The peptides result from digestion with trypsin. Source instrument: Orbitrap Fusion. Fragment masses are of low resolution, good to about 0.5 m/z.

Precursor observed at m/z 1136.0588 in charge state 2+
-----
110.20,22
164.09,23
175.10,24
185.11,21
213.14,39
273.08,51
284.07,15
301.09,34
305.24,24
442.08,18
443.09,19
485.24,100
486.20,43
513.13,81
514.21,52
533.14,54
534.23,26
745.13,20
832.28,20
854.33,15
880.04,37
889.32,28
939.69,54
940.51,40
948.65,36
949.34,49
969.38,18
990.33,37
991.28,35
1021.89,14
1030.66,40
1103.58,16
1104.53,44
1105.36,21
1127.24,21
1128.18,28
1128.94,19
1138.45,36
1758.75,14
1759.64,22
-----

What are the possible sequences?
VIYHPNEDTVITGSPDMNIR
Estimated confidence: almost certain, 99%

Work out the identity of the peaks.
y1 175.10; a2 185.11; b2 213.14; b4 513.13; y4 533.14; y4 isotope 534.23; y6 745.13; y7 832.28; y16^2 880.04; y8 889.32; y17^2 948.65; y9 990.33; y10 1103.58; p-18^2 1127.24; y16 1758.75

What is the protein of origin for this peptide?
Pre-mRNA-processing factor 19 (Prp19, Q7KLW9, Drosophila melanogaster), residues 271 to 290.

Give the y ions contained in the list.
y1, y4, y6, y7, y8, y9, y10, y16 and y17.

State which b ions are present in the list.
b2 and b4.

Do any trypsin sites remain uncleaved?
Zero.